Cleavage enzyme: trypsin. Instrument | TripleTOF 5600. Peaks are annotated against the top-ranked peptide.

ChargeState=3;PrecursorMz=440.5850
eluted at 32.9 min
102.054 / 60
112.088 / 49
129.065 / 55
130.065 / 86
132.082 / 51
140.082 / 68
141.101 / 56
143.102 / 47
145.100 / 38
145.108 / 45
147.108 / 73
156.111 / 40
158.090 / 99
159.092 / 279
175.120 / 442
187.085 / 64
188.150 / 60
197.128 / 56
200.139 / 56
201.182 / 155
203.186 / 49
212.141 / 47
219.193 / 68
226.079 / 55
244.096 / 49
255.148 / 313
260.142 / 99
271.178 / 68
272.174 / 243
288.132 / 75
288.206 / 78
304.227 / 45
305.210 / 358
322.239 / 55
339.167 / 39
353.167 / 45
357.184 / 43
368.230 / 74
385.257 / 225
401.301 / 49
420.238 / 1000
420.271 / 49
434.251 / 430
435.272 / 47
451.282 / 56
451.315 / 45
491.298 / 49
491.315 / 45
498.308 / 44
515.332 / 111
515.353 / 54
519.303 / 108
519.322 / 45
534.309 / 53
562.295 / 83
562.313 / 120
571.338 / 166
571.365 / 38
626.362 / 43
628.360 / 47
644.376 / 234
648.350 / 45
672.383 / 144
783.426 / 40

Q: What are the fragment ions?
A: y1 +R = 175.120; y2 +P = 272.174; y3 +L = 385.257; y4 +W = 571.338; y5 +T = 672.383; b1 +[iTRAQ8plex]-D = 420.238; b2 +V = 519.303; b3 +E = 648.350; y1-NH3 = 158.090; y2-NH3 = 255.148; y3-NH3 = 368.230; y6-H2O = 783.426; a2 = 491.315; TW-CO internal = 260.142; TW internal = 288.132; immonium E = 102.054; immonium R-NH3 = 112.088; immonium W = 159.092; tag ion = 305.210

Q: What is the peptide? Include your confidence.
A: [iTRAQ8plex]-DVETWLPR 90%

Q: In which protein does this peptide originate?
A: ATP-dependent (S)-NAD(P)H-hydrate dehydratase (CARKD, A0ABI7WH67), residues 159 to 166.

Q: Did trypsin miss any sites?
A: There are none.